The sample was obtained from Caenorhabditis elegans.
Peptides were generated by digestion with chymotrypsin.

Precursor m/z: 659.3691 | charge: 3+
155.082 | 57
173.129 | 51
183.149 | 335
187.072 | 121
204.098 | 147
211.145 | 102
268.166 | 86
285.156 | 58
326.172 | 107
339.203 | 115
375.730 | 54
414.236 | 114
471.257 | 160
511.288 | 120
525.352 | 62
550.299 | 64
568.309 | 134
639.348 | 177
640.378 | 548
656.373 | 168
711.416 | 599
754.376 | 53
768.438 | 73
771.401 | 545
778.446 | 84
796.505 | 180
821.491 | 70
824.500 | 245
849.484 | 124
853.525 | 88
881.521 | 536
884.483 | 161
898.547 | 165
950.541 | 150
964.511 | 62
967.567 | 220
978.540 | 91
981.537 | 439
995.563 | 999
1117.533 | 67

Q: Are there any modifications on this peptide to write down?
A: No modifications to list.

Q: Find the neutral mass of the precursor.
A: In daltons, 1975.085, from (m/z − 1.00728) × 3.

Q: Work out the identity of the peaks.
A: y2 +AN (204.098), y4 +PI (414.236), y5 +G (471.257), y7 +GK (656.373), y8 +D (771.401), y9 +I (884.483), y10 +P (981.537), b5 (525.352), b6 +D (640.378), b7 +A (711.416), b8 +L (824.500), b9 +G (881.521), b10 +N (995.563), y2-NH3 (187.072), y7-NH3 (639.348), y8-NH3 (754.376), y10-NH3 (964.511), b10-NH3 (978.540), a8 (796.505), a9 (853.525), a10 (967.567), int(GP) (155.082), int(PI-CO) (183.149), int(PI) (211.145), int(GPI) (268.166), int(LGN) (285.156), int(PID) (326.172), int(GPIA) (339.203), int(PIDGK) (511.288), int(PIDGKG) (568.309)

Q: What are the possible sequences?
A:
* LGRVVDALGNPIDGKGPIAN (0.99)

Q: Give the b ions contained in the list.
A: b5, b6, b7, b8, b9 and b10.

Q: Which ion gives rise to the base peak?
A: The peak at m/z 995.563 is assigned to b10, which represents the first 10 residues (LGRVVDALGN), charge 1+.

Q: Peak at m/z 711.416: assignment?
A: m/z 711.416 is assigned as b7, that is, the first 7 residues (LGRVVDA), charge 1+.